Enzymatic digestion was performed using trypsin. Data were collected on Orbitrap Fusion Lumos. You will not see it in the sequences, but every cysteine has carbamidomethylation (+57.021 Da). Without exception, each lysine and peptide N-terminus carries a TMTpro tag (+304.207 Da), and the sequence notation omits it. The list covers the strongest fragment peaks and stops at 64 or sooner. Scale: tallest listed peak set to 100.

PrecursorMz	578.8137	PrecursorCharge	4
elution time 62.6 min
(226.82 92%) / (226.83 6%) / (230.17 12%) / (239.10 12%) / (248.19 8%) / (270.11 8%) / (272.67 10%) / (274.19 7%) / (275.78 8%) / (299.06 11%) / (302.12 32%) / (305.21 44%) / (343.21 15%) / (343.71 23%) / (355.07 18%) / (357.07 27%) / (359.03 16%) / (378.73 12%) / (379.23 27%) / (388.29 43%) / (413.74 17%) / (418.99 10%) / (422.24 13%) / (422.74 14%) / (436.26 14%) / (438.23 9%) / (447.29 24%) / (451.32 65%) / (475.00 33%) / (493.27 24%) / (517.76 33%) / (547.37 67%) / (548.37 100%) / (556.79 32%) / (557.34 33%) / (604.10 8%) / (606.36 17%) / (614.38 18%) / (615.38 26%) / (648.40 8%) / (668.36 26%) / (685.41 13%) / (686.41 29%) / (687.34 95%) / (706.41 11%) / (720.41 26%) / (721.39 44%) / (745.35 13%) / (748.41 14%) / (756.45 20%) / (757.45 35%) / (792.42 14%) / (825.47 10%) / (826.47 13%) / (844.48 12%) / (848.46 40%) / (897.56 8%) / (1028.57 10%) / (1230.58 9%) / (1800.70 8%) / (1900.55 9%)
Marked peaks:
* 687.34 = y6+
* 436.26 = b1+
* 493.27 = b2+
* 606.36 = b3+
* 721.39 = b4+
* 792.42 = b5+
* 720.41 = b8++
* 305.21 = tag ion
Likeliest peptide: MGLDATNKWPGETQR - 99%
Modifications: only the fixed ones; Molecular formula: C88[13C]14H164N24[15N]4O30S; Explained intensity: 19%; Precursor neutral mass: 2311.226 Da